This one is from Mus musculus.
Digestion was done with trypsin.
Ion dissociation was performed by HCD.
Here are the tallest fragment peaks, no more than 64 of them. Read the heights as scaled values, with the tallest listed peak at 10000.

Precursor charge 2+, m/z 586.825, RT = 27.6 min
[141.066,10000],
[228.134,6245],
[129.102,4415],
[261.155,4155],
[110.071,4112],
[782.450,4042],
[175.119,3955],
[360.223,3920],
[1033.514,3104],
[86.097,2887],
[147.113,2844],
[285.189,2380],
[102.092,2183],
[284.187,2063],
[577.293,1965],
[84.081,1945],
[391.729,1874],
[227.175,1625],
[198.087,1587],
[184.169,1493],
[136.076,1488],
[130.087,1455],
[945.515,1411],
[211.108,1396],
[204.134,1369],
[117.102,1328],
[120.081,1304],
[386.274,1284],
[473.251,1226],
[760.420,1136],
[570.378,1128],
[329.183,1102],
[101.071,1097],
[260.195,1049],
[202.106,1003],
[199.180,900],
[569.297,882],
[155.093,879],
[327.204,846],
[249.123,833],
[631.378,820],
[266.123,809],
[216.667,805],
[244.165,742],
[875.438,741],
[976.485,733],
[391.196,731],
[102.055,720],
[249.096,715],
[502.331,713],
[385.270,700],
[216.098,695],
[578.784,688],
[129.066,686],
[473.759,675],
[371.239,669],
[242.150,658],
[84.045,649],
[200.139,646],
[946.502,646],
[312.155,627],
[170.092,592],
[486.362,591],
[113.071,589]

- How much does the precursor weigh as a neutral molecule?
  It is 1171.635 Da, since (m/z − 1.00728) × 2 gives that value.

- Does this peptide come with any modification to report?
  Modifications to report: none.

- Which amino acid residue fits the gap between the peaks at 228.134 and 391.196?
  The gap comes to 163.062. The residue that fits is tyrosine (Y), residue mass 163.063.

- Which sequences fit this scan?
  - VQYPDAKPVR	99%

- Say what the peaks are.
  * 84.045 = immonium Q-NH3
* 84.081 = immonium K-NH3
* 101.071 = immonium Q
* 136.076 = immonium Y
* 175.119 = y1
* 200.139 = a2
* 211.108 = b2-NH3
* 228.134 = b2
* 371.239 = y3
* 391.196 = b3
* 391.729 = y7^2+
* 782.450 = y7
* 945.515 = y8

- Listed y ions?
  y1, y3, y7 and y8.

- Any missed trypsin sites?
  No.